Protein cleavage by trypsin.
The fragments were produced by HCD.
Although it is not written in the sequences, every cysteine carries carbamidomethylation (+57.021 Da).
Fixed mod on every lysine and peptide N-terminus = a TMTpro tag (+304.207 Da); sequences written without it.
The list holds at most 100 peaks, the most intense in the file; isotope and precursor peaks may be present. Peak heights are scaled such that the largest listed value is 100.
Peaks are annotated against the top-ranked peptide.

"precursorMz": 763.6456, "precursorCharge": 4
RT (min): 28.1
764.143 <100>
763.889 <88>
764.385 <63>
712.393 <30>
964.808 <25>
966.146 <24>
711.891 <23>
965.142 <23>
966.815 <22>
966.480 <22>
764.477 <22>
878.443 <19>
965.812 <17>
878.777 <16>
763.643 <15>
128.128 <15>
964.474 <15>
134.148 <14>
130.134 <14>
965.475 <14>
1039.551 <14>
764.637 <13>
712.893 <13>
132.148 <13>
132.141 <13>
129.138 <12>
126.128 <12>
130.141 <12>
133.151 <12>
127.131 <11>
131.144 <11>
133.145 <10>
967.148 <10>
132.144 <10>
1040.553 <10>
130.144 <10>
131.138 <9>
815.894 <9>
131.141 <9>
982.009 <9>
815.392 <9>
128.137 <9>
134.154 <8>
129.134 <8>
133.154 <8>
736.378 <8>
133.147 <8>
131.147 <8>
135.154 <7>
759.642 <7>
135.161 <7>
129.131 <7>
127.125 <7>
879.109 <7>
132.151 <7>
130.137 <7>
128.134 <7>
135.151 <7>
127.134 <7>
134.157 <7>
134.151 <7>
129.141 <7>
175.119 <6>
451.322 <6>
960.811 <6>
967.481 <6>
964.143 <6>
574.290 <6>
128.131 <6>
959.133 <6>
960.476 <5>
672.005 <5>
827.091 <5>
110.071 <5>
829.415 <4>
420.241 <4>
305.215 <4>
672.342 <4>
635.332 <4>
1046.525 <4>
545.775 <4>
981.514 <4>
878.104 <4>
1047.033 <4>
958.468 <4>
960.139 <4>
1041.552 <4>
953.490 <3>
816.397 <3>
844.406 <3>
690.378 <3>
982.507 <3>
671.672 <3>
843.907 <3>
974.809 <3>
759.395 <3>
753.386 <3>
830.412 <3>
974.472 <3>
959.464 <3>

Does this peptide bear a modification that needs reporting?
No, none.

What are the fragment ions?
y(1) +R at 175.119, y(5) at 574.290, y(8) +GPT at 829.415, y(10) +PL at 1039.551, y(14)^2 at 711.891, y(21)^2 at 981.514, y(28)^3 at 878.104, b(1) +D at 420.241, b(5) at 690.378, b(8)^2 +RDE at 545.775, b(15)^2 at 815.392, b(16)^2 +G at 843.907, b(19)^3 +LGR at 671.672, b(20)-H2O^2 at 1046.525, prec-NH3^4 at 759.395, prec^4 at 763.643, cleaved tag at 305.215, reporter ion at 126.128, reporter ion at 127.125, reporter ion at 127.131, reporter ion at 127.134, reporter ion at 128.128, reporter ion at 128.131, reporter ion at 128.134, reporter ion at 128.137, reporter ion at 129.131, reporter ion at 129.134, reporter ion at 129.138, reporter ion at 129.141, reporter ion at 130.134, reporter ion at 130.137, reporter ion at 130.141, reporter ion at 130.144, reporter ion at 131.138, reporter ion at 131.141, reporter ion at 131.144, reporter ion at 131.147, reporter ion at 132.141, reporter ion at 132.144, reporter ion at 132.148, reporter ion at 132.151, reporter ion at 133.145, reporter ion at 133.147, reporter ion at 133.151, reporter ion at 133.154, reporter ion at 134.148, reporter ion at 134.151, reporter ion at 134.154, reporter ion at 134.157, reporter ion at 135.151, reporter ion at 135.154, reporter ion at 135.161, b(19)^3 M+1 at 672.005, b(19)^3 M+2 at 672.342, y(14)^2 M+1 at 712.393, y(14)^2 M+2 at 712.893, prec-NH3^4 M+1 at 759.642, b(15)^2 M+1 at 815.894, b(15)^2 M+2 at 816.397, y(8) M+1 at 830.412, b(16)^2 M+1 at 844.406, y(21)^2 M+1 at 982.009, y(21)^2 M+2 at 982.507, y(10) M+1 at 1040.553, y(10) M+2 at 1041.552, b(20)-H2O^2 M+1 at 1047.033

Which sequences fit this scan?
DGGGVRDEGPAAAGDGLGRPLGPTPSQSR, almost certain

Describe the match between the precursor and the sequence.
The mass error is +2.6 ppm, as the calculated m/z is 763.6436.

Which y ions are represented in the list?
y1, y5, y8, y10, y14, y21 and y28.

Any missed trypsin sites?
1 found, after R6.